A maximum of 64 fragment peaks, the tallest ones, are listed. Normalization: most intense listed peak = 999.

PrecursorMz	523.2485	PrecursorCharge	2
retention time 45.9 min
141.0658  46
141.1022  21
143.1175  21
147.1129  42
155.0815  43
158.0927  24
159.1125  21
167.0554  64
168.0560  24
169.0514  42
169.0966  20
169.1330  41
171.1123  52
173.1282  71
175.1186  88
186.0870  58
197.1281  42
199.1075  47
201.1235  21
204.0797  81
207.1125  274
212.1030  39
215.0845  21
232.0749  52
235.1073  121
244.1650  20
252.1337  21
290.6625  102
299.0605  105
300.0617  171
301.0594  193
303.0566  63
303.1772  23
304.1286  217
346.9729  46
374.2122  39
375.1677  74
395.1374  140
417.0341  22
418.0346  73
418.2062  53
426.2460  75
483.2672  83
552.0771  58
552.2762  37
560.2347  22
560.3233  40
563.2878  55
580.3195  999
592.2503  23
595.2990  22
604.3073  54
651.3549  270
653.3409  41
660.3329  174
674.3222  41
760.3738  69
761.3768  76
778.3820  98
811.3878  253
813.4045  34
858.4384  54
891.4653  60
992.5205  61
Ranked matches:
  SFC(cam)APGPPGR: 99%
Modifications: carbamidomethylation on C3
Share of listed intensity explained: 50%
Order not fixed by the main ion series: S1-F2, P7-G9
Fragment assignments: 141.1022 = int. AP-CO; 155.0815 = int. PG; 158.0927 = y1-NH3; 169.0966 = int. AP; 175.1186 = y1; 204.0797 = int. C(cam)A-CO; 207.1125 = a2; 232.0749 = int. C(cam)A; 235.1073 = b2; 252.1337 = int. PGP; 290.6625 = y6^2; 395.1374 = b3; 426.2460 = y4; 483.2672 = y5; 563.2878 = y6-NH3; 580.3195 = y6; 651.3549 = y7; 811.3878 = y8

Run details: Organism(s): Homo sapiens. Conditions of this sample: strain: NB4; material: cells; medium: RPMI-1640; method: label-free nanoLC-MS/MS, Q Exactive, Top10 HCD. Note that fragmentation was by HCD.